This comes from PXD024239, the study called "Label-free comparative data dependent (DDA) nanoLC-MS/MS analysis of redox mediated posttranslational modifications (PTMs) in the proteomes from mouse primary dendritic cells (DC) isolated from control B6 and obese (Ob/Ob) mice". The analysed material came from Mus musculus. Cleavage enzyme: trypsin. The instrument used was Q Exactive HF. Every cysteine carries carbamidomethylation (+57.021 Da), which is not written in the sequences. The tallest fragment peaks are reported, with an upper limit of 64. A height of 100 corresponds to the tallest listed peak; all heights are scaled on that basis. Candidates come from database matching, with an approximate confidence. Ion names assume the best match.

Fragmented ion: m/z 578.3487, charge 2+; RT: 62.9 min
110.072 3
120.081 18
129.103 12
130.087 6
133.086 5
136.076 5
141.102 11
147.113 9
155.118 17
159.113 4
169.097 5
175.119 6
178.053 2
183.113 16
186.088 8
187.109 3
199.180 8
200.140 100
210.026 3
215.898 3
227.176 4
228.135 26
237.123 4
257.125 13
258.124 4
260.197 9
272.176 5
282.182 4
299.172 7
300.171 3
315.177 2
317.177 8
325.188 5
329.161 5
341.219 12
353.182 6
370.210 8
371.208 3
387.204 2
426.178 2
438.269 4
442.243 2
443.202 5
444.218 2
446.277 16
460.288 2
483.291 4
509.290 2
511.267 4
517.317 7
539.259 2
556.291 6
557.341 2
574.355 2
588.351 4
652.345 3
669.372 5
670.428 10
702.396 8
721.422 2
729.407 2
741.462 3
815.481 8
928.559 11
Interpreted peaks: a2 = 200.140, b2 = 228.135, y3 = 446.277, int. NAA = 257.125, b3 = 341.219, y1-18 = 129.103, y8 = 928.559, y1 = 147.113, y2 = 260.197, int. LNAA = 370.210, y7 = 815.481, int. NA = 186.088, y6 = 702.396, int. IL-28 = 199.180, y4 = 517.317, int. LNA = 299.172, y1-17 = 130.087, int. AAW = 329.161, int. WL-28 = 272.176, int. NAAW = 443.202, int. IL = 227.176, y5 = 588.351, int. AW = 258.124, int. AWL = 371.208, int. WL = 300.171, int. AAWL = 442.243
Top candidate: NILLNAAWLK
Probability correct: 0.99
Next best: none
Mass error: +1.4 ppm
Explained intensity: 62%
Species: Mus musculus
Neutral mass: 1154.683 Da
Residues whose order the peaks leave open: N1-I2